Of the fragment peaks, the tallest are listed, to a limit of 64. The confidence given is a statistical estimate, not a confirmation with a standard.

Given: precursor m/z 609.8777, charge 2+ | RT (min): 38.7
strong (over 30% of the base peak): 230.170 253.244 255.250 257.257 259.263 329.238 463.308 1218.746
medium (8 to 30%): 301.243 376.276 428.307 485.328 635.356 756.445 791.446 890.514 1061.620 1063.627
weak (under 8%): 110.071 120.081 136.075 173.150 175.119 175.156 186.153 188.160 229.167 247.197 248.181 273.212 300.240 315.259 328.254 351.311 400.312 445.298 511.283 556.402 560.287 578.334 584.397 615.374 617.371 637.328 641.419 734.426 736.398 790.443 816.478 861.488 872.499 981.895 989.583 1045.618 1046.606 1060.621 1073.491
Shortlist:
1. [TMT6plex]-VVGVGDSK[TMT6plex] [0.99]
Modified residues: a TMT 6/10/11-plex tag on the N-terminus and a TMT 6/10/11-plex tag on K8
Chemical formula: C48[13C]8H97N11[15N]2O16
Share of listed intensity explained: 49%
Backbone bonds with an ion: 7 of 7
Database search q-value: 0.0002
Protein match: Homoserine dehydrogenase (KIW84_053268, A0A9D4WQ07)
Residues: 38-45
Order not shown by the fragments: none
Peaks accounted for: [(376.28, "y1"), (463.31, "y2"), (578.33, "y3"), (635.36, "y4"), (734.43, "y5"), (791.45, "y6"), (890.51, "y7"), (329.24, "b1"), (428.31, "b2"), (485.33, "b3"), (584.40, "b4"), (641.42, "b5"), (756.45, "b6"), (445.30, "y2-H2O"), (872.50, "y7-H2O"), (301.24, "a1"), (400.31, "a2"), (556.40, "a4"), (1218.75, "parent"), (230.17, "intact tag")]

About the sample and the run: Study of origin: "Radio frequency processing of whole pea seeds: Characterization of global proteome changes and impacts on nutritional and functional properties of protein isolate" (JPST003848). The sample material stems from Lathyrus oleraceus subsp. oleraceus. The sample: material: seed protein isolate. The proteins underwent trypsin digestion. Acquired on Q Exactive.